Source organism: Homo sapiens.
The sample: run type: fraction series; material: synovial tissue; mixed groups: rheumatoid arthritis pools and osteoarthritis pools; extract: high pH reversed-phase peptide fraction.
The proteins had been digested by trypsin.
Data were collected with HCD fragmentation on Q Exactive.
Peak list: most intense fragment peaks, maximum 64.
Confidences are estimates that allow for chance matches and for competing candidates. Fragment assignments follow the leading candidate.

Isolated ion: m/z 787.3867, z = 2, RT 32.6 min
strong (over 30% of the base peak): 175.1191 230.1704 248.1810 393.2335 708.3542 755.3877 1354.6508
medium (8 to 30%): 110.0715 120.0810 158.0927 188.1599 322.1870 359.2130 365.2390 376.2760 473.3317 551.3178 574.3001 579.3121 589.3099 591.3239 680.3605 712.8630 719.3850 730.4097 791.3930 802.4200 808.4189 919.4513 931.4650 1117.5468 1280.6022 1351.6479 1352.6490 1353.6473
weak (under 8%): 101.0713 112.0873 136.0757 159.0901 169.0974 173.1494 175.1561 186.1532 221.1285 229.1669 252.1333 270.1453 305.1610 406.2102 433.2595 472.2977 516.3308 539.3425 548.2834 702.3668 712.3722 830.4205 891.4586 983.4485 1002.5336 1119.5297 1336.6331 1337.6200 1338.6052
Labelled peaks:
175.1191 → y1 +R
322.1870 → y2 +F
591.3239 → y5 +PAT
719.3850 → y6 +Q
393.2335 → b1 +[TMT6plex]-Y
579.3121 → b2 +W
708.3542 → b3 +E
983.4485 → b5 +M[Oxidation]Q
158.0927 → y1-17
305.1610 → y2-17
406.2102 → y3-17
574.3001 → y5-17
802.4200 → y7-64
931.4650 → y8-64
1117.5468 → y9-64
791.3930 → b4-64
919.4513 → b5-64
365.2390 → a1
551.3178 → a2
680.3605 → a3
755.3877 → prec-64^2
252.1333 → int PAT-18
270.1453 → int PAT
101.0713 → imm Q
112.0873 → imm R-17
120.0810 → imm F
136.0757 → imm Y
159.0901 → imm W
230.1704 → cleaved tag
Candidates:
  [TMT6plex]-YWEM[Oxidation]QPATFR, 99%
Modified residues: a TMT 6/10/11-plex tag on the N-terminus and oxidation on M4 | Elemental formula: C70[13C]4H105N16[15N]O19S | Calculated monoisotopic mass: 1572.7598 Da | Explained intensity: 62% | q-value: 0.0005 | Protein match: Asporin (ASPN, Q9BXN1) | Protein positions: 356-365 | Order not fixed by the main ion series: P6-T8